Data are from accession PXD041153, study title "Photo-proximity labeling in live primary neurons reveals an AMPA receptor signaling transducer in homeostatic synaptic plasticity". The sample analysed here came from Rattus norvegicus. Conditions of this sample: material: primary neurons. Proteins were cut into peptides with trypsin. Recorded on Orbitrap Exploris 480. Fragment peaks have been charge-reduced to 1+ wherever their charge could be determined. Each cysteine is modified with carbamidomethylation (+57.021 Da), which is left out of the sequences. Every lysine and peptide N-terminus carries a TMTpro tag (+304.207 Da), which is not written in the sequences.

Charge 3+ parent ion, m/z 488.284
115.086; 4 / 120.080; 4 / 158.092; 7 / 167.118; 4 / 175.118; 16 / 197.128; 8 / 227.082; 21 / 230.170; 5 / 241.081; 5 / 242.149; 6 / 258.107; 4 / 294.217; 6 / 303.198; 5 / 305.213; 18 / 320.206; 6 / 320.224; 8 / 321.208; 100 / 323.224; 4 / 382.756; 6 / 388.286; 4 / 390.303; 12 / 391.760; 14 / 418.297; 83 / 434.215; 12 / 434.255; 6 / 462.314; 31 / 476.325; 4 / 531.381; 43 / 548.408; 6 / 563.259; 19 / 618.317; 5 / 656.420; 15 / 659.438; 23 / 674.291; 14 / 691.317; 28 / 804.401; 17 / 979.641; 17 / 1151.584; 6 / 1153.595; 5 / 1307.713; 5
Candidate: LLQLQEQMR
Match confidence: 99%
Mods: only the fixed ones | Explained intensity: 49% | Backbone bonds with an ion: 7 of 8 | From protein: Desmoplakin (Dsp, F1LMV6) | Position in protein: 151-159 | Species: Rattus norvegicus | Observed mass: 1461.830 Da
Annotated peaks:
115.086; 4 [?] / 120.080; 4 [?] / 158.092; 7 [y1-NH3] / 167.118; 4 [?] / 175.118; 16 [y1] / 197.128; 8 [?] / 227.082; 21 [?] / 230.170; 5 [?] / 241.081; 5 [?] / 242.149; 6 [internal LQ] / 258.107; 4 [internal QE] / 294.217; 6 [?] / 303.198; 5 [?] / 305.213; 18 [whole tag] / 320.206; 6 [?] / 320.224; 8 [?] / 321.208; 100 [?] / 323.224; 4 [?] / 382.756; 6 [?] / 388.286; 4 [?] / 390.303; 12 [a1] / 391.760; 14 [?] / 418.297; 83 [b1] / 434.215; 12 [y3] / 434.255; 6 [?] / 462.314; 31 [?] / 476.325; 4 [?] / 531.381; 43 [b2] / 548.408; 6 [?] / 563.259; 19 [y4] / 618.317; 5 [?] / 656.420; 15 [?] / 659.438; 23 [b3] / 674.291; 14 [y5-NH3] / 691.317; 28 [y5] / 804.401; 17 [y6] / 979.641; 17 [?] / 1151.584; 6 [?] / 1153.595; 5 [?] / 1307.713; 5 [?]